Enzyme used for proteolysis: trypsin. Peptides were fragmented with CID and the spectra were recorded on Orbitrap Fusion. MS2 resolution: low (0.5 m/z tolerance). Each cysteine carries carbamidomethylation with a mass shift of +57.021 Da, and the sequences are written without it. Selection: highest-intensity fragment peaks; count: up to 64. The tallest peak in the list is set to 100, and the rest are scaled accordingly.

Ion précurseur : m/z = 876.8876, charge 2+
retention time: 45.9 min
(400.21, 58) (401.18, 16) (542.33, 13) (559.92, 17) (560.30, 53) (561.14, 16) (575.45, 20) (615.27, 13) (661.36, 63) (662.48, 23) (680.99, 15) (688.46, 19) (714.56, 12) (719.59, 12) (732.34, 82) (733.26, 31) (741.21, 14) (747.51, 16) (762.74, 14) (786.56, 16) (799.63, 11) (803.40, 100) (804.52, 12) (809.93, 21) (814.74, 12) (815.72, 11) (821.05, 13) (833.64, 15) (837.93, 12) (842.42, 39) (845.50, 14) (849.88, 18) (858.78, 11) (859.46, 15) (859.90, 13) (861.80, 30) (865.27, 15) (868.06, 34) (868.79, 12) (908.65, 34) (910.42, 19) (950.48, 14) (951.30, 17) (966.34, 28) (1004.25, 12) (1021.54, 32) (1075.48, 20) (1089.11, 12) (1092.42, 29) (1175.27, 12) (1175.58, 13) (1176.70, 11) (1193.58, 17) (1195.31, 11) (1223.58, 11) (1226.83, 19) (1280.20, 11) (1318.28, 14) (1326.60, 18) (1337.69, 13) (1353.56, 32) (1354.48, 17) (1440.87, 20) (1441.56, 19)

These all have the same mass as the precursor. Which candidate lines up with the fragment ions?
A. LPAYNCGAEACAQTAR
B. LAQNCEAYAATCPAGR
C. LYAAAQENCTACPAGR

LAQNCEAYAATCPAGR, labeled B. In terms of matched b and y ions, the counts are 1 for A, 13 for B and 8 for C.

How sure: confident
Assignments:
- y4, 400.21
- y4+i, 401.18
- y5-H2O, 542.33
- y5, 560.30
- y5+i, 561.14
- y6, 661.36
- y6+i, 662.48
- y7, 732.34
- y7+i, 733.26
- y8, 803.40
- y8+i, 804.52
- prec-H2O(2+), 868.06
- b8, 950.48
- y9, 966.34
- b9, 1021.54
- b10-NH3, 1075.48
- b10, 1092.42
- b11-H2O, 1175.58
- b11-H2O+i, 1176.70
- b11, 1193.58
- y12, 1326.60
- b12, 1353.56
- b12+i, 1354.48